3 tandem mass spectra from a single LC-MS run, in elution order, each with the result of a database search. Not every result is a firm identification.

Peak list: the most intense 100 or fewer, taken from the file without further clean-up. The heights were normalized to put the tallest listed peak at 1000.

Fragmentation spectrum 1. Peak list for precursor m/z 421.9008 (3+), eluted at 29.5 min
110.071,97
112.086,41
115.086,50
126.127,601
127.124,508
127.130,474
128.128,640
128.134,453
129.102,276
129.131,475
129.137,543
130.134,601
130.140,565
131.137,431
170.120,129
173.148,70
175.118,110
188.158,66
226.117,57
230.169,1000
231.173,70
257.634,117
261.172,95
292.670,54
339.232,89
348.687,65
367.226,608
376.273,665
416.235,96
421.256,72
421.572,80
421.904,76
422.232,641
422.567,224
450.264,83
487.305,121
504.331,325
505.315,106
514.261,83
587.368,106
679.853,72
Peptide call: no reliable match

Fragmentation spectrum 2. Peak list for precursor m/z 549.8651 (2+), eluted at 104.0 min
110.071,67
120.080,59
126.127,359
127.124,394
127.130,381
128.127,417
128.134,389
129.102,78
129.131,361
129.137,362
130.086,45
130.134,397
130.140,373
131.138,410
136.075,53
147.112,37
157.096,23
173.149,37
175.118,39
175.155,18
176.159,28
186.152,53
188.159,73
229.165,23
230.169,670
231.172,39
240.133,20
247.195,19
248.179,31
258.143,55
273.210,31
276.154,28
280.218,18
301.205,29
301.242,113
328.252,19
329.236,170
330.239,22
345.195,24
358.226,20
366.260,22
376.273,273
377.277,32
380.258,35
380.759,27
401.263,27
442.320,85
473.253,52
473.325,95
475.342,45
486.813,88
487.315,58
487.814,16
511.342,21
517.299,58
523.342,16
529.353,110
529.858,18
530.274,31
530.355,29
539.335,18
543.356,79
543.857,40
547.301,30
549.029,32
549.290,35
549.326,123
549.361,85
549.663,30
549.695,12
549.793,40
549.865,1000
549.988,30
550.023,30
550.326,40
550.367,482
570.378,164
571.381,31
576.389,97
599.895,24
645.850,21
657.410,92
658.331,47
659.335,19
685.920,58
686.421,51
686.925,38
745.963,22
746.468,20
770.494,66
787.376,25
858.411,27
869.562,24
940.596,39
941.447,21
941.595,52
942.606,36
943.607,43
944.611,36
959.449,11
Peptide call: unassigned

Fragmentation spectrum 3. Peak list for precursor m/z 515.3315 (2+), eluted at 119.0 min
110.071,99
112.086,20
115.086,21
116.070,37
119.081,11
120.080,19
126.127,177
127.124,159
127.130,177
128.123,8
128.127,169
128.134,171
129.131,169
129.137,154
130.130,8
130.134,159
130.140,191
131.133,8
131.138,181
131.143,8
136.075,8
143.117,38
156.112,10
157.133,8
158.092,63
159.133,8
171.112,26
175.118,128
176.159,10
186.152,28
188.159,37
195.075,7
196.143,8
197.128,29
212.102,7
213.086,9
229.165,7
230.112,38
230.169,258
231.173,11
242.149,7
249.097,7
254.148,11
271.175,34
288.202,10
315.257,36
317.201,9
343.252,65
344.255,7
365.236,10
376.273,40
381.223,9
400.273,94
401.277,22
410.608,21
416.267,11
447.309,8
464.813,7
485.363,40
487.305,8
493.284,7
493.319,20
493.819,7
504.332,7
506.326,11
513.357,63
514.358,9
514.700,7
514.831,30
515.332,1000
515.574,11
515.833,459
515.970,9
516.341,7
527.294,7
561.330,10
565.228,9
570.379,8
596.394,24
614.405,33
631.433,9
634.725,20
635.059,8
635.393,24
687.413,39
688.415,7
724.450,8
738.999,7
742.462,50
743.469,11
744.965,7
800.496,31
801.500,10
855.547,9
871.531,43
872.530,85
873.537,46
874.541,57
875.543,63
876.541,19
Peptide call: [+229.1629]-LGITQLR 0.75
Identified fragments:
mz,ion
112.086,R-NH3 immonium
126.127,reporter
127.124,reporter
127.130,reporter
128.123,reporter
128.127,reporter
128.134,reporter
129.131,reporter
129.137,reporter
130.130,reporter
130.134,reporter
130.140,reporter
131.133,reporter
131.138,reporter
131.143,reporter
158.092,y1-NH3
175.118,y1
230.169,whole tag
231.173,whole tag 13C
271.175,y2-NH3
288.202,y2
315.257,a1
343.252,b1
344.255,b1 13C
400.273,b2
401.277,b2 13C
485.363,a3
506.326,precursor-H2O^2
513.357,b3
514.358,b3 13C
515.332,precursor^2
515.833,precursor^2 13C
596.394,b4-H2O
614.405,b4
687.413,y6
688.415,y6 13C
724.450,b5-H2O
742.462,b5
743.469,b5 13C
855.547,b6

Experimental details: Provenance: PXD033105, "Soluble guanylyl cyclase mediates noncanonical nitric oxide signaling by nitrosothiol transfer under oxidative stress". Organisms in this study: Mus musculus and Rattus norvegicus. The protease used was trypsin. The spectra were recorded on Q Exactive HF.